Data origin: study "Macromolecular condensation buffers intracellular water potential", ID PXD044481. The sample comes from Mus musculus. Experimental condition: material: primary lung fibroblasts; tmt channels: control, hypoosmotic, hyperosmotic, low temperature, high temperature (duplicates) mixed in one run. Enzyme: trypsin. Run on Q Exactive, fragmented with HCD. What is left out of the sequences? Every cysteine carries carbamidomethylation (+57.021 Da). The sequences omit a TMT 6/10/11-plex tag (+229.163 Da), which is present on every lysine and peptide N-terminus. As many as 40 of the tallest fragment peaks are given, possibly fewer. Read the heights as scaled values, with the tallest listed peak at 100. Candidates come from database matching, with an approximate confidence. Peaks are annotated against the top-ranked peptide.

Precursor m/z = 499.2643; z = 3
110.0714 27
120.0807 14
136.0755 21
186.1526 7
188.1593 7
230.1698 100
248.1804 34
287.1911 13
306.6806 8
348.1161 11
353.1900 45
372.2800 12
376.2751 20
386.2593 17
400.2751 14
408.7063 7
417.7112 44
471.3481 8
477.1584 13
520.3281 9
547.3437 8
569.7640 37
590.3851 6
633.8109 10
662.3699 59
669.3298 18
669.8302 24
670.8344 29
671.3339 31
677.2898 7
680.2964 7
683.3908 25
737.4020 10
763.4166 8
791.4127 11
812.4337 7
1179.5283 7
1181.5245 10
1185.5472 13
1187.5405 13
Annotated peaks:
* 120.08 = imm(F)
* 136.08 = imm(Y)
* 230.17 = whole tag
* 287.19 = b1
* 372.28 = a2
* 376.28 = y1
* 400.28 = b2
* 408.71 = y5-H2O++
* 417.71 = y5++
* 520.33 = y3
* 547.34 = b3
* 662.37 = b4
* 683.39 = y4
Top candidate: GLFDEYGSK, carrying a sodium ion in place of a proton (+21.982 Da) at an undetermined site, good, 90%
Source protein: Endoplasmin (Hsp90b1, P08113)
Organism: Mus musculus